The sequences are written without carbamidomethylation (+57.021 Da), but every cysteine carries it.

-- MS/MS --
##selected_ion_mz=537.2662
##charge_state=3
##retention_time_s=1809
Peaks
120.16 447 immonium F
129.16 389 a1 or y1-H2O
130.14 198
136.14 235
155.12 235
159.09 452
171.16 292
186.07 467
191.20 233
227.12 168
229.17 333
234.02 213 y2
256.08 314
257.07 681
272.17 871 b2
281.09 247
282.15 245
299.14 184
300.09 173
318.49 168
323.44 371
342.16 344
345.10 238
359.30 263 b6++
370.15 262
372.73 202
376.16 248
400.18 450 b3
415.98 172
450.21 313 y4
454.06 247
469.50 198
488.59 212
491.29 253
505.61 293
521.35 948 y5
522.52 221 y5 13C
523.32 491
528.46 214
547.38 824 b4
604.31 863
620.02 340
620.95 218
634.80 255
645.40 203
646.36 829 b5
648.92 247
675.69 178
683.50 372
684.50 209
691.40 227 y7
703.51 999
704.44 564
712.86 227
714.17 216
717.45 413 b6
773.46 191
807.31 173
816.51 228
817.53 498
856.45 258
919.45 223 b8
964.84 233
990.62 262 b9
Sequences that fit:
1. RDQFVASDAVASESK	99%
Mods: none | Calculated monoisotopic mass: 1608.7744 Da | Precursor mass error: +1.5 ppm | Share of listed intensity explained: 32% | Bonds covered: 10 of 14 | From protein: DUF3313 domain-containing protein (KEC54_18850, A0A1P8QRK5) | Organism: Methylorubrum extorquens | Precursor neutral mass: 1608.777 Da

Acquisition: The sample was obtained from Methylorubrum extorquens PA1. Sample conditions: strain: PA1; material: bacterial cells. Proteolysis was carried out with trypsin. Instrument and fragmentation method: Orbitrap Fusion, HCD. Fragment m/z values are accurate only to about 0.5.